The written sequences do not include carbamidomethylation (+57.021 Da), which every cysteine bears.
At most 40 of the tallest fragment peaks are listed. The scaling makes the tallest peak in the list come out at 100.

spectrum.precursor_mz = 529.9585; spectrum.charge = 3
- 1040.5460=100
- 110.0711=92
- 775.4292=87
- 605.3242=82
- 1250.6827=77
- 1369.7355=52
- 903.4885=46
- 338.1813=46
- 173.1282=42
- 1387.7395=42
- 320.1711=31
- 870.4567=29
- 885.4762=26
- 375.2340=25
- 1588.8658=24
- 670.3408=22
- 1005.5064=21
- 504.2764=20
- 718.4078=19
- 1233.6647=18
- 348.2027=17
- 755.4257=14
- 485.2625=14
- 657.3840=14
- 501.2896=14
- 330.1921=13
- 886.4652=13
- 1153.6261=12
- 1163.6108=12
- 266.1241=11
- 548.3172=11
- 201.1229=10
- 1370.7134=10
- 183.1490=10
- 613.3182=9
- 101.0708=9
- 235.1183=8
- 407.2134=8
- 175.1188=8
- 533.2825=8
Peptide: SLHPIHQGITELSR
Posterior probability: 99%
Mods: none; Mass error: +0.5 ppm; Explained intensity: 86%; Bonds covered: 11 of 13; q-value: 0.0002; Neutral mass: 1586.854 Da; Order taken from the database: S1-L2, L12-S13
Peak assignments: y1 175.1188 | y3 375.2340 | y4 504.2764 | y5 605.3242 | y6 718.4078 | y7 775.4292 | y8 903.4885 | y9 1040.5460 | y10 1153.6261 | y11 1250.6827 | y12 1387.7395 | b2 201.1229 | b3 338.1813 | b5 548.3172 | b8 870.4567 | y8-H2O 885.4762 | y8-NH3 886.4652 | y11-NH3 1233.6647 | y12-H2O 1369.7355 | y12-NH3 1370.7134 | b3-H2O 320.1711 | a2 173.1282 | internal HP 235.1183 | internal HQ 266.1241 | internal LHP 348.2027 | internal HPIH 485.2625 | internal PIHQG 533.2825 | Imm-Q 101.0708 | Imm-H 110.0711

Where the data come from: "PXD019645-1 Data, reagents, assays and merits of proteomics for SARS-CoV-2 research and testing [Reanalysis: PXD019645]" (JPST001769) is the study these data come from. The protein sample was treated with trypsin for digestion. Note that the instrument was Orbitrap Fusion Lumos.